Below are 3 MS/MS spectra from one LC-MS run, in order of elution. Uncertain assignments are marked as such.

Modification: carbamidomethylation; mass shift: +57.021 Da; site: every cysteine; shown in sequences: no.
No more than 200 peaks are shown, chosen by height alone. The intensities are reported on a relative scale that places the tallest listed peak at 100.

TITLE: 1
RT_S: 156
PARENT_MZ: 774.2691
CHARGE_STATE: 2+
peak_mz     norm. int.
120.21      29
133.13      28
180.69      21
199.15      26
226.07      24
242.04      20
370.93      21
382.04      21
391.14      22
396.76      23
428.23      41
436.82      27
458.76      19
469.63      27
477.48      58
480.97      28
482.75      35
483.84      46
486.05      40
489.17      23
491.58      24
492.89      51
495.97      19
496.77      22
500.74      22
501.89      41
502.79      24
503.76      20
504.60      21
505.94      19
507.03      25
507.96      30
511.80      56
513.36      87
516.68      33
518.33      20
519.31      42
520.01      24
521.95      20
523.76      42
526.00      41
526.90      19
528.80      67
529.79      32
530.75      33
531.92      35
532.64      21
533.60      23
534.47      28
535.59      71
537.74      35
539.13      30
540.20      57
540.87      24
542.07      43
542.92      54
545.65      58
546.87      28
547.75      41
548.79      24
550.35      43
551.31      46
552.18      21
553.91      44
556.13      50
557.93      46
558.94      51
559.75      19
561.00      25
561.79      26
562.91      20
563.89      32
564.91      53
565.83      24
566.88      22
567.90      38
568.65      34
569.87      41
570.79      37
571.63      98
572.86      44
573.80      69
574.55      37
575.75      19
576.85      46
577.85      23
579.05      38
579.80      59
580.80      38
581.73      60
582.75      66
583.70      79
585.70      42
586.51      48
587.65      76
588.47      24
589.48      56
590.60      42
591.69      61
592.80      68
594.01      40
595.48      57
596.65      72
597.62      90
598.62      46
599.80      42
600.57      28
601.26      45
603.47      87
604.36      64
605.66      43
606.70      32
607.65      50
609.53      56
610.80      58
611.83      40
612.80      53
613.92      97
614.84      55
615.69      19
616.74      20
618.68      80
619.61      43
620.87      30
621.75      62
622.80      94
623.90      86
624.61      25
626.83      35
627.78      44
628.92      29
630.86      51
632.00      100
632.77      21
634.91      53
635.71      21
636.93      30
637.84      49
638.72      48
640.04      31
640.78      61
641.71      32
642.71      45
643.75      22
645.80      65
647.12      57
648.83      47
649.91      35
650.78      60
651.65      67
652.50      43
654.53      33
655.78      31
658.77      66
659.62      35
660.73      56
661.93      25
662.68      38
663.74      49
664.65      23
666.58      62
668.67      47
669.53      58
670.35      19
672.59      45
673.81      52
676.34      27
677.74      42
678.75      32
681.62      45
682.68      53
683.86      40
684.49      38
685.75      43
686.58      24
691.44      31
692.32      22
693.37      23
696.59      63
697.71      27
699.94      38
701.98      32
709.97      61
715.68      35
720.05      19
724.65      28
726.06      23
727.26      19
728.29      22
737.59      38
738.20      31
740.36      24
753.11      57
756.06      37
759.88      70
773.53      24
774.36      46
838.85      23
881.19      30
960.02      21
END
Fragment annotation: none
Best match: none found

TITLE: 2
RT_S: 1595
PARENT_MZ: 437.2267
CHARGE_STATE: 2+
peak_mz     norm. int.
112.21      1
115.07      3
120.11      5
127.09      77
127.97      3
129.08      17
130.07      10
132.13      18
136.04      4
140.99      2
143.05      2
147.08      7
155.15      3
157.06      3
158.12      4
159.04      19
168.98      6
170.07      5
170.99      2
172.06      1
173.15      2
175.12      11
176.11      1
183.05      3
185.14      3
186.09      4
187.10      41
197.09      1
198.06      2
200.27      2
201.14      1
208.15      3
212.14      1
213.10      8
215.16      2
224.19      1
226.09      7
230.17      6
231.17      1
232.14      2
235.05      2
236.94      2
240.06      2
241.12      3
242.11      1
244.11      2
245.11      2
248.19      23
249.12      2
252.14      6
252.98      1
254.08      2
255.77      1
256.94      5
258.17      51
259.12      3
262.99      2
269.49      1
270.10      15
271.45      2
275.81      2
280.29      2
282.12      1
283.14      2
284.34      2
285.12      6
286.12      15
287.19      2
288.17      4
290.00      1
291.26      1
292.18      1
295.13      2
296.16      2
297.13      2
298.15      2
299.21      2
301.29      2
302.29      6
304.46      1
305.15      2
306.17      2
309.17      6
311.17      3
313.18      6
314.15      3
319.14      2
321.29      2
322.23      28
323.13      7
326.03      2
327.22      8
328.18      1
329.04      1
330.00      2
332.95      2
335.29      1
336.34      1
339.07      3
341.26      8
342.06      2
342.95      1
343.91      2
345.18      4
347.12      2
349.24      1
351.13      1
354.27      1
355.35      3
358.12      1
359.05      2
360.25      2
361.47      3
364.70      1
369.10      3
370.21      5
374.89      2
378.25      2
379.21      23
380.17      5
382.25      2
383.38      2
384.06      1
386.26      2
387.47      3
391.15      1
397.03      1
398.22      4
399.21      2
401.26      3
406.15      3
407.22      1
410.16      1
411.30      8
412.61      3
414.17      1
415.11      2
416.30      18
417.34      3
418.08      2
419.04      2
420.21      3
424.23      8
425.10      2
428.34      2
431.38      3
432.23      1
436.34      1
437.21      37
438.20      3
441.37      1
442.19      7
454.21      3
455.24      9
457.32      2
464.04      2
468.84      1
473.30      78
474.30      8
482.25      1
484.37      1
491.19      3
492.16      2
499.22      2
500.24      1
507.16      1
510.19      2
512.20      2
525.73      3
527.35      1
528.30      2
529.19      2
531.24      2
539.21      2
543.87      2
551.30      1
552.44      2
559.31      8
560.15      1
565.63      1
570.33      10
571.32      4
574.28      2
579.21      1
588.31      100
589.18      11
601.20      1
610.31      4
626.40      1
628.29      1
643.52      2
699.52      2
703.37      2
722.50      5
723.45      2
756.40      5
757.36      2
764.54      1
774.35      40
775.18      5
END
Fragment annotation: 129.08 = y1-H2O, 147.08 = y1, 159.04 = imm. W, 248.19 = y2, 258.17 = a2, 286.12 = b2, 319.14 = y3, 398.22 = y4-H2O, 401.26 = b3, 416.30 = y4, 417.34 = y4 iso1, 455.24 = y5-H2O, 473.30 = y5, 474.30 = y5 iso1, 570.33 = y6-H2O, 588.31 = y6, 589.18 = y6 iso1, 756.40 = y7-H2O, 757.36 = y7-H2O iso1, 774.35 = y7, 775.18 = y7 iso1
Best match: VWDGPATK (confidence 0.98)

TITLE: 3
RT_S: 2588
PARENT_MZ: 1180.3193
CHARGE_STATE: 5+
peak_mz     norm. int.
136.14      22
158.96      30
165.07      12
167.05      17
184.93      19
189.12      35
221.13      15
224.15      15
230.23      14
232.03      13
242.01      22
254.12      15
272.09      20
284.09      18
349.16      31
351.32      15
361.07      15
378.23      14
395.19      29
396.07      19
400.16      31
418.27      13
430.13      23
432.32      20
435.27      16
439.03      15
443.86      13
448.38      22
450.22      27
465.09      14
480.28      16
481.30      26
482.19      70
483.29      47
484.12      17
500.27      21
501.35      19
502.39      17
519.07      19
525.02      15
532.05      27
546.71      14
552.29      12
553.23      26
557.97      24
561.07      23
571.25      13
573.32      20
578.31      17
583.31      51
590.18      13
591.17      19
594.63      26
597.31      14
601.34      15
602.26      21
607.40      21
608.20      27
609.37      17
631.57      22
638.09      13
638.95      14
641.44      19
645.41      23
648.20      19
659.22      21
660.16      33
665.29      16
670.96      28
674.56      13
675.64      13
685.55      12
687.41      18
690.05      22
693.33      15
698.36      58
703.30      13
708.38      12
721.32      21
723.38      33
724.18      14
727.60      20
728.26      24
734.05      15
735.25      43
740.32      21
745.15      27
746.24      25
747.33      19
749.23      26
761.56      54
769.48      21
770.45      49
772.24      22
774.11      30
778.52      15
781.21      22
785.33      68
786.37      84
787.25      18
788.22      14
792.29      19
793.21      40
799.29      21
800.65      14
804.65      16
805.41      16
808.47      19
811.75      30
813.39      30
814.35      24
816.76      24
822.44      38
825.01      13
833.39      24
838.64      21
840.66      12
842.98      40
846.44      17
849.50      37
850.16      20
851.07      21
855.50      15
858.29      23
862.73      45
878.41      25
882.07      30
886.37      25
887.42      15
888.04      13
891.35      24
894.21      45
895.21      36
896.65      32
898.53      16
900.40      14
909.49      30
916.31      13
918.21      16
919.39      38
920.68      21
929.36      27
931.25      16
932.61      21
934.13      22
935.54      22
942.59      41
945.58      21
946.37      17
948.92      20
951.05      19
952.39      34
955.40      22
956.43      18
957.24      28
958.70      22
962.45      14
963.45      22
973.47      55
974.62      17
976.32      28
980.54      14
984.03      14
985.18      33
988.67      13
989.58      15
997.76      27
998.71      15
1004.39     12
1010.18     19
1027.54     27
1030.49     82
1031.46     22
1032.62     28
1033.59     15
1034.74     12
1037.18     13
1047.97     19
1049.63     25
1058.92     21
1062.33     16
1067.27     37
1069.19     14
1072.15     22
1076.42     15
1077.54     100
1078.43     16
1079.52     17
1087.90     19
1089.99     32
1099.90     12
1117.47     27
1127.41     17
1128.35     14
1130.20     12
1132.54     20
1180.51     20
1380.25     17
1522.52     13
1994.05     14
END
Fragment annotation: none
Best match: unassigned

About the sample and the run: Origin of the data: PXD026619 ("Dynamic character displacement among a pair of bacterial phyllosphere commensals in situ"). The study covers Rhizobium sp. Leaf68 and Sphingomonas sp. Leaf257. Digestion enzyme: trypsin. Fragment spectra were generated by HCD and measured on Orbitrap Fusion. Fragment m/z values are accurate only to about 0.5.